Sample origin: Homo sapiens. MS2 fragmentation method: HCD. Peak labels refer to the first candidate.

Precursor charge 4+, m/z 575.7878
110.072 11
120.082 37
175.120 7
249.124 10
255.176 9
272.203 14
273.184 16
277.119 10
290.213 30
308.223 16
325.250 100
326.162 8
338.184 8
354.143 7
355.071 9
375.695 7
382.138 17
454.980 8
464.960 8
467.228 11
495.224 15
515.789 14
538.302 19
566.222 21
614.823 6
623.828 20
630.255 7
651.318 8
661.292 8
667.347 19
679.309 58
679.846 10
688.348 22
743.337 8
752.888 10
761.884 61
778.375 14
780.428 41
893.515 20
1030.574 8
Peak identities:
175.120: y1 +R
338.184: y2 +Y
538.302: y4 +SL
667.347: y5 +E
780.428: y6 +L
893.515: y7 +I
1030.574: y8 +H
515.789: y8++
623.828: y10++ +TD
688.348: y11++ +E
761.884: y12++ +F
566.222: b5
679.309: b6 +I
778.375: b7 +V
614.823: y10-H2O++
661.292: b6-H2O
249.124: internal FE-CO
277.119: internal FE
354.143: internal TDH
382.138: internal HED
467.228: internal TDHI
495.224: internal HEDI
110.072: imm. H
120.082: imm. F
Proposed peptide: SPHEDIVFETDHILESLYR [very high]
PTMs: none | Formula: C103H154N26O34 | Bonds covered: 12 of 18 | Protein: Syntaxin-11 (STX11, O75558) | Position in protein: 28-46 | Organism: Homo sapiens | Measured neutral mass: 2299.122 Da | Stretches of unproven order: S1-D5, T10-D11, S16-L17